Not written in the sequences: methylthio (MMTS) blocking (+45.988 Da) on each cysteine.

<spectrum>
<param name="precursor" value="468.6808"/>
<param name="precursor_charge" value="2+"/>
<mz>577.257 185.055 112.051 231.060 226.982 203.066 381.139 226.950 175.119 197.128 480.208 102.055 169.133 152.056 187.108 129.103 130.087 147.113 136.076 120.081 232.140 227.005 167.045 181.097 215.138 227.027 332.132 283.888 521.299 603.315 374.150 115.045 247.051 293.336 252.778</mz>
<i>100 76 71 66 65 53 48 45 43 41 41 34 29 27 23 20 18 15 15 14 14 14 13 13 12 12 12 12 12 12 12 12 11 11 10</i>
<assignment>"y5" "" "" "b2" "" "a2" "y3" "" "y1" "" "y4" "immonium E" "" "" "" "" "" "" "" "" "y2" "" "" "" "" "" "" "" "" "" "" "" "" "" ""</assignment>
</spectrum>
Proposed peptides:
1. DDEPVCGR, confident, 99%
Modifications: only the fixed ones
Explained intensity: 39%
Bond coverage: 6 of 7
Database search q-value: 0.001
Protein match: Adipocyte plasma membrane-associated protein (APMAP, Q9HDC9)
Protein positions: 144-151
Protein's organism: Homo sapiens
Precursor neutral mass: 935.347 Da

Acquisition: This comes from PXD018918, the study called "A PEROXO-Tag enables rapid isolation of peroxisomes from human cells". This one is from Homo sapiens. The sample: strain: HEK293T; material: whole-cell lysate; extract: none (whole-cell digest); pool: Control-PEROXO and HA-PEROXO cells combined, high pH fractionated. Enzymatic digestion was performed using trypsin. The instrument used was Q Exactive HF-X.